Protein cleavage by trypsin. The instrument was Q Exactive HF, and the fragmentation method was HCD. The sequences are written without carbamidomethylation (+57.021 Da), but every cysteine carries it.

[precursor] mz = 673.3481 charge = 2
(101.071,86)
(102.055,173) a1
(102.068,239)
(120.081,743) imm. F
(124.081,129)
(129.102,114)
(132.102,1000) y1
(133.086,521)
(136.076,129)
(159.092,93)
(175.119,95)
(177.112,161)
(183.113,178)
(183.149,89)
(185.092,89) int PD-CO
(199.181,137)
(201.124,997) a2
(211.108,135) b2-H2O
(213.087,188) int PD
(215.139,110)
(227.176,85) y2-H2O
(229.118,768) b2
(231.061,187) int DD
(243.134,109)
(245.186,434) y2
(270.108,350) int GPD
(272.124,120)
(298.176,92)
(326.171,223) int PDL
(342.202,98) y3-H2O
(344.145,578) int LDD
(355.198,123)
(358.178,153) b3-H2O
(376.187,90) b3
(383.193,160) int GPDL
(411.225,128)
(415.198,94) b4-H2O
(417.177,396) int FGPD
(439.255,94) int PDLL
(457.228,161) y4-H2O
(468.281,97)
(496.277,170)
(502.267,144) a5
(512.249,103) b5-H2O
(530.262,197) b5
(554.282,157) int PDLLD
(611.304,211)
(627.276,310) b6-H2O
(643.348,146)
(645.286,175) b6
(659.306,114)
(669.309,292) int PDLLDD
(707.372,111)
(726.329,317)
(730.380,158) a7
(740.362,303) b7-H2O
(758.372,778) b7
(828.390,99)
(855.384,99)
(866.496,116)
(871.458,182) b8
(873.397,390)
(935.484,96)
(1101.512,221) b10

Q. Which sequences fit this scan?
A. EVFGPDLLDDLL (confidence 0.99)

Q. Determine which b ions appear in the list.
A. b2, b3, b5, b6, b7, b8 and b10.

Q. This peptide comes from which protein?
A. nitric oxide dioxygenase (hmp2, Q0K5X9), residues 395 to 406.

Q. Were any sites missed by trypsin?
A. No site was missed.

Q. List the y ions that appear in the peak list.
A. y1 and y2.